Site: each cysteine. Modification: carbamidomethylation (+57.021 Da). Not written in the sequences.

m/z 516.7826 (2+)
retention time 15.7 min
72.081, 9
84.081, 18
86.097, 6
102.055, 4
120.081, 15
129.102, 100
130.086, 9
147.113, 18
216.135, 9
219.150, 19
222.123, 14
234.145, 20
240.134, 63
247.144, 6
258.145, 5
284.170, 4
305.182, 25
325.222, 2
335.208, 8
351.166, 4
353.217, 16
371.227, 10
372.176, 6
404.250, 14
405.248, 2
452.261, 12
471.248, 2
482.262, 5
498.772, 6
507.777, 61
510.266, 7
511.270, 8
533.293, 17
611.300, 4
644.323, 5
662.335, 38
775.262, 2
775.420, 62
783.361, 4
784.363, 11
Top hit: EKLEEVASK
Match confidence: 99%
Modified residues: none
Formula: C44H77N11O17
Backbone bonds with an ion: 8 of 8
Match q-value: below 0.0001
Precursor neutral mass: 1031.551 Da
Annotated peaks: 147.113 [y1] | 234.145 [y2] | 305.182 [y3] | 404.250 [y4] | 533.293 [y5] | 662.335 [y6] | 775.420 [y7] | 452.261 [y8++] | 258.145 [b2] | 371.227 [b3] | 129.102 [y1-H2O] | 130.086 [y1-NH3] | 216.135 [y2-H2O] | 644.323 [y6-H2O] | 240.134 [b2-H2O] | 353.217 [b3-H2O] | 482.262 [b4-H2O] | 611.300 [b5-H2O] | 102.055 [a1] | 507.777 [parent-H2O++] | 372.176 [internal-LEE] | 471.248 [internal-LEEV] | 72.081 [imm. V] | 84.081 [imm. K-NH3] | 86.097 [imm. L/I]

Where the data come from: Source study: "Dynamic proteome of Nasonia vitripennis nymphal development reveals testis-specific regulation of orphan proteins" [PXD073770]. The analysed material came from Nasonia vitripennis. The protease used was trypsin. The data come from Q Exactive HF.